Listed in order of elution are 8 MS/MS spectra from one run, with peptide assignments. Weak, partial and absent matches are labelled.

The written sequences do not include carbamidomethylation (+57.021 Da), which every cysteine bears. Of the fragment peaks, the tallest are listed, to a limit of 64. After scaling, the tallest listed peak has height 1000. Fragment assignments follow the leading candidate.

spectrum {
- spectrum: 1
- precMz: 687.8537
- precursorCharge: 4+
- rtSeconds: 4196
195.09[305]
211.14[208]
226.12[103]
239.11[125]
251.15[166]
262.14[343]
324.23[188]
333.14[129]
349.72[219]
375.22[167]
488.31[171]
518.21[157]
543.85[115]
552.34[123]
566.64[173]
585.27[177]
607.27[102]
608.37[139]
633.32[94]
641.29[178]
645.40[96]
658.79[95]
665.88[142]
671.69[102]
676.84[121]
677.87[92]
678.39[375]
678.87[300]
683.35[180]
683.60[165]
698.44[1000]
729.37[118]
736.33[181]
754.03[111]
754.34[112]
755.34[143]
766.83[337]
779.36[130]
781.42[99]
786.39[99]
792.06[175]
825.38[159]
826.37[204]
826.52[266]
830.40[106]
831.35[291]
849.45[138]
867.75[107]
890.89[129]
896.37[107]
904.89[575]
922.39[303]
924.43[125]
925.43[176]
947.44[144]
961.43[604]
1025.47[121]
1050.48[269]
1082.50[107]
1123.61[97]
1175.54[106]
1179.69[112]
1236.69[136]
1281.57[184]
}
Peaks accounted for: y2+ +DK (262.14), y3+ +I (375.22), y4+ +I (488.31), y6+ +PI (698.44), y6++ (349.72), y7+ +K (826.52), y9++ +FL (543.85), y10++ +E (608.37), y11++ +D (665.88), y14++ +HET (849.45), y14+++ (566.64), b6+ (736.33), b8+ +GE (922.39), b9+ +K (1050.48), b11++ +HE (658.79), b13++ +TD (766.83), b14++ +E (831.35), b15++ +F (904.89), b16++ +L (961.43), b16+++ (641.29), b17++ +K (1025.47), b19+++ +PI (754.03), b22+++ +IID (867.75), b10-H2O++ (585.27), b15-NH3++ (896.37), p-NH3++++ (683.35), internal PI (211.14), internal PII (324.23), internal PIIID (552.34), p-NH3++++ isotope (683.60)
Candidate sequences:
* SRYEAEGEKHETDEFLKPIIIDK selected as M+1	99%

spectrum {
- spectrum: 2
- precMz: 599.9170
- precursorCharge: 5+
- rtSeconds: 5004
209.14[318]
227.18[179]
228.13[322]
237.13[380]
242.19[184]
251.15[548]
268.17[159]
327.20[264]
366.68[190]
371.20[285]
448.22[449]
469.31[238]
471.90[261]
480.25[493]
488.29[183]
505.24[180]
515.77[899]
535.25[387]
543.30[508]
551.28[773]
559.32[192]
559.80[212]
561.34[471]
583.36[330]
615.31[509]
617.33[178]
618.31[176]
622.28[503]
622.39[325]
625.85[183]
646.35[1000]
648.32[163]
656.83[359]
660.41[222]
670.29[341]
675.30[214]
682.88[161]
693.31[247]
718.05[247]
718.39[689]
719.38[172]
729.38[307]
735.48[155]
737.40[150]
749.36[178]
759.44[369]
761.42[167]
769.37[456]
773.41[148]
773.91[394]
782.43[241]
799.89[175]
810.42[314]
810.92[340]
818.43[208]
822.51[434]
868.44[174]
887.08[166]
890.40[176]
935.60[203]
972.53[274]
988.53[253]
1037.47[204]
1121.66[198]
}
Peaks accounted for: y5+ (622.39), y6+ +L (735.48), y7+ +S (822.51), y8+ +L (935.60), y10+ +GE (1121.66), y10++ (561.34), y11++ +E (625.85), y12++ +N (682.88), y13++ +A (718.39), y14++ +Q (782.43), b2+ +HV (237.13), b6++ (366.68), b8++ +LN (480.25), b9++ +A (515.77), b10++ +A (551.28), b11++ +Q (615.31), y14-H2O++ (773.41), y14-NH3++ (773.91), b12-H2O++ (656.83), a2+ (209.14)
Candidate sequences:
* HVMQVHLNAAQTTQANEGELSLSFLKK selected as M+1	98%

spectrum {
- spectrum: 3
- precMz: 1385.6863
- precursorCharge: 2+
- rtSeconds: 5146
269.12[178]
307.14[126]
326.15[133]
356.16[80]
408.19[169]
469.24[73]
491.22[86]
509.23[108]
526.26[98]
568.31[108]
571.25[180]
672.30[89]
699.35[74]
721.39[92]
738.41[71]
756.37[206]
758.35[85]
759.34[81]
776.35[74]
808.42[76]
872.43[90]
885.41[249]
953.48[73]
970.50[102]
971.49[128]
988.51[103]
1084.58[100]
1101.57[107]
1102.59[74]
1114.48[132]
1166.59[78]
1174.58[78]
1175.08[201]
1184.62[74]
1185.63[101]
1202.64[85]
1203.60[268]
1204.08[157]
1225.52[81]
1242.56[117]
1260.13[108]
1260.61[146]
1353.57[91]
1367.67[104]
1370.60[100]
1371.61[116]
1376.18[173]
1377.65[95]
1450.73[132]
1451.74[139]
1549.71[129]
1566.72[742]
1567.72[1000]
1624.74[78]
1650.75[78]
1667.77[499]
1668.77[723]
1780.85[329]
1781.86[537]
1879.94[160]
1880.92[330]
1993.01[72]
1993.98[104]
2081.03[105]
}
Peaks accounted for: y2+ +CK (307.14), y3+ +T (408.19), y4+ +Y (571.25), y5+ +K (699.35), y6+ +G (756.37), y7+ +E (885.41), y9+ +ND (1114.48), y10+ +Q (1242.56), y11+ +Q (1370.60), y13+ +PV (1566.72), y14+ +T (1667.77), y15+ +I (1780.85), y16+ +V (1879.94), y17+ +L (1993.01), y21++ (1174.58), b8+ (776.35), b10+ +LV (988.51), b11+ +I (1101.57), b12+ +T (1202.64), y10-NH3+ (1225.52), y11-NH3+ (1353.57), y13-NH3+ (1549.71), y14-NH3+ (1650.75), b7-NH3+ (672.30), b8-H2O+ (758.35), b8-NH3+ (759.34), b9-NH3+ (872.43), b10-H2O+ (970.50), b10-NH3+ (971.49), b11-NH3+ (1084.58), b12-H2O+ (1184.62), b12-NH3+ (1185.63), p-NH3++ (1376.18), internal PGN (269.12), internal GPGN (326.15), internal PGNS (356.16), internal PGNSL (469.24), internal PGNSLV (568.31), y21++ isotope (1175.08), y11+ isotope (1371.61), y13+ isotope (1567.72), y14+ isotope (1668.77), y15+ isotope (1781.86)
Candidate sequences:
* YSLGPGNSLVITPVQQNDEGKYTCK selected as M+2	99%

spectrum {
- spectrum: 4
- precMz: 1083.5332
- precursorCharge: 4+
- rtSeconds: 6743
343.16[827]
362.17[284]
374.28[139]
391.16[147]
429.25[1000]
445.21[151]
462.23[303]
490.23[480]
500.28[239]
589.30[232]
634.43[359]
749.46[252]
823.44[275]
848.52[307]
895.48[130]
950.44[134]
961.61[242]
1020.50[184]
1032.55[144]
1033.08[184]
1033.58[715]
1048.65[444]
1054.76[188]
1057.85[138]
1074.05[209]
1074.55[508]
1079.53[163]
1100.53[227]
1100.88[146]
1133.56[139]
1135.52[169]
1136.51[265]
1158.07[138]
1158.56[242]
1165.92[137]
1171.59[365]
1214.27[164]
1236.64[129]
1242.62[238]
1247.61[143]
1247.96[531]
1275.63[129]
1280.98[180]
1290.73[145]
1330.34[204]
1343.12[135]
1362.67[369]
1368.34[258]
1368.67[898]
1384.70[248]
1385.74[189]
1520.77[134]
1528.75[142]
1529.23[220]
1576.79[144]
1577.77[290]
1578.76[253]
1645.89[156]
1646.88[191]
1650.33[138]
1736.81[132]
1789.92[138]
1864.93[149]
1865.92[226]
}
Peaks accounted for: y3+ +VKK (374.28), y5+ +FL (634.43), y6+ +D (749.46), y7+ +V (848.52), y8+ +L (961.61), y9+ +S (1048.65), y11+ +NQ (1290.73), y14+ +PEE (1645.89), y14++ (823.44), y16+ +GS (1789.92), y16++ (895.48), y20++ (1158.07), y24++ (1384.70), y26++ +CQ (1528.75), y31+++ (1214.27), y32+++ +T (1247.96), y33+++ +V (1280.98), y35+++ +DF (1368.34), b3+ +VQD (343.16), b4+ +F (490.23), b5+ +V (589.30), b19++ (1133.56), b23++ (1343.12), y27-NH3++ (1576.79), a4+ (462.23), internal DFV (362.17), internal QDF (391.16), y35+++ isotope (1368.67)
Candidate sequences:
* VQDFVTENVELCQPDKIHICDGSPEENQSLVDFLVKK selected as M+1	98%

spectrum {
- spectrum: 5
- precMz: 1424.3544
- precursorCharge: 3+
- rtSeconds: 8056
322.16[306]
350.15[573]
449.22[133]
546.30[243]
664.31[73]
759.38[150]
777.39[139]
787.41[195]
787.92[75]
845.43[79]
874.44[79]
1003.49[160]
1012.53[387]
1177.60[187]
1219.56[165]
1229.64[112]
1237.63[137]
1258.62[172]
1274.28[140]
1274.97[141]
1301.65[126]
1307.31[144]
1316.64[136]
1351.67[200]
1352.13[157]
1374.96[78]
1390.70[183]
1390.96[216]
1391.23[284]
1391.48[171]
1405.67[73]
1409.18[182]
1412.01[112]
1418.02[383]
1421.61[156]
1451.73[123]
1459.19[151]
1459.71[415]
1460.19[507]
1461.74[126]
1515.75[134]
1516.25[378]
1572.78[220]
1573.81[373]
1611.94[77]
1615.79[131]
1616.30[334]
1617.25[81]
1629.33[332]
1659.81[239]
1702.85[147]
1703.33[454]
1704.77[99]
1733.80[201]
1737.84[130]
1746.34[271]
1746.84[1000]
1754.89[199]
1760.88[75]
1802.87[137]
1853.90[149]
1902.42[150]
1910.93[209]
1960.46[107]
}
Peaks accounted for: y5+ (546.30), y8+ +QAE (874.44), y9+ +E (1003.49), y14+ (1573.81), y14++ (787.41), y21++ (1177.60), y23++ +DY (1316.64), y24++ +A (1352.13), y25++ +N (1409.18), y26++ +T (1459.71), y27++ +L (1516.25), y28++ +L (1572.78), y29++ +S (1616.30), y30++ +S (1659.81), y31++ +S (1703.33), y32++ +S (1746.84), y34++ +TL (1853.90), y35++ +N (1910.93), y35+++ (1274.28), y36++ +V (1960.46), y36+++ (1307.31), b2+ +YW (350.15), b3+ +V (449.22), b5+ +NT (664.31), b6+ +L (777.39), b12+ (1351.67), y32-H2O++ (1737.84), y35-NH3++ (1902.42), b6-H2O+ (759.38), a2+ (322.16), p-NH3+++ (1418.02)
Candidate sequences:
* YWVNTLSSSSLLTNADYTN[+0.9840]HQIADLSEKLEQAESQVGR selected as M+2	45%
* YWVNTLSSSSLLTN[+0.9840]ADYTNHQIADLSEKLEQAESQVGR selected as M+2	25%
* YWVNTLSSSSLLTNADYTNHQ[+0.9840]IADLSEKLEQAESQVGR selected as M+2	15%

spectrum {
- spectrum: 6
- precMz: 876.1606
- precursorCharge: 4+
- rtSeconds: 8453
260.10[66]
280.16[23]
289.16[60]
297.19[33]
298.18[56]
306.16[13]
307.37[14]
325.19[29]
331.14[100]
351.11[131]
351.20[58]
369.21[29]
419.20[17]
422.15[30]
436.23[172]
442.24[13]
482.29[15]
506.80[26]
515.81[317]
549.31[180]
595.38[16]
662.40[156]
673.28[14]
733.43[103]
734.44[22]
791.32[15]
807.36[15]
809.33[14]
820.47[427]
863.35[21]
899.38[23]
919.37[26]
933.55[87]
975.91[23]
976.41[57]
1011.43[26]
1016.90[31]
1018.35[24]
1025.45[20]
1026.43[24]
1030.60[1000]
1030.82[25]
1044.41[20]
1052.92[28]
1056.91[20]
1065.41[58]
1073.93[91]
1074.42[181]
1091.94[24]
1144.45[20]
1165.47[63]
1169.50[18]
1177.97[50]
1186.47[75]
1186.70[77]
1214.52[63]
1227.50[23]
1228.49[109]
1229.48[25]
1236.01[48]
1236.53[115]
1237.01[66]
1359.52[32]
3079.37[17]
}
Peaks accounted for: no ion series assigned
Candidate sequences: unassigned

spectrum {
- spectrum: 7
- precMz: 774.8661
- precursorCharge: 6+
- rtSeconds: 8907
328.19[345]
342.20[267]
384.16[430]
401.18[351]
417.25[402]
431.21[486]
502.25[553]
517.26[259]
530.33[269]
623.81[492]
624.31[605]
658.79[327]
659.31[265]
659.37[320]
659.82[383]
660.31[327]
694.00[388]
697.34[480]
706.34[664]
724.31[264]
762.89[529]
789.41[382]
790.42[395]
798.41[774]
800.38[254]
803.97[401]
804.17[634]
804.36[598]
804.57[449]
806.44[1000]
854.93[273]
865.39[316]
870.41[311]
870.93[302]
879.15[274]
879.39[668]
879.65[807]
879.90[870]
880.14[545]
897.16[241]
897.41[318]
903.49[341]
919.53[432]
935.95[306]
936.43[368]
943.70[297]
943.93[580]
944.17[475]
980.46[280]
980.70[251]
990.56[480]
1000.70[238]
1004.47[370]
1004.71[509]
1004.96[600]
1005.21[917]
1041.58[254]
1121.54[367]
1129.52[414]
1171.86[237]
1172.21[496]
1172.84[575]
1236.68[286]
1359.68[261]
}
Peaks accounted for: y7+ (865.39), y10+ +GAK (1121.54), y15++ (870.41), y16++ +M (935.95), y16+++ (624.31), y17++ +H (1004.47), y30+++ (1171.86), b3+ +WVD (401.18), y12-NH3++ (659.82), y17++ isotope (1004.96)
Candidate sequences:
* WVDLLPFWAPHVDDHNMIFNDAHMLMCTLGAKDEEMTLK selected as M+3	50%
* WVDLLPFWAPHVDDHN[+0.9840]MIFNDAHMLMCTLGAKDEEMTLK selected as M+2	5%
* other	45%
A deamidated peptide is hard to tell from a heavier isotope of the unmodified one.

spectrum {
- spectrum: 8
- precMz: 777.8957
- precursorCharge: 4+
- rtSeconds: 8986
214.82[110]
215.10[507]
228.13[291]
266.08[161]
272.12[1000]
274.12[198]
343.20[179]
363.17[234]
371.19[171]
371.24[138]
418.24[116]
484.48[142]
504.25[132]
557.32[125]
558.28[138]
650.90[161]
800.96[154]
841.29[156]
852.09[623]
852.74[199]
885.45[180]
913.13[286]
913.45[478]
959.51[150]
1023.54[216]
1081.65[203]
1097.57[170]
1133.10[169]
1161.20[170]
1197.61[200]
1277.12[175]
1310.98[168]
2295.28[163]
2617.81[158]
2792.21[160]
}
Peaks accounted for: y3+ +PVR (371.24), y10+ (1081.65), y19++ (1023.54), y23++ (1277.12), y25+++ +AI (913.13), b2+ +DV (215.10), b3+ +G (272.12), b4+ +V (371.19), a4+ (343.20), internal GVA (228.13)
Candidate sequences:
* DVGVAICEAFEMADKGDFAGAVELLKPVR selected as M+1	90%

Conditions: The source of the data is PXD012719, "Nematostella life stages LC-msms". The sample is from Nematostella vectensis. Digest: trypsin. For these measurements the instrument was Q Exactive and fragmentation was done by HCD.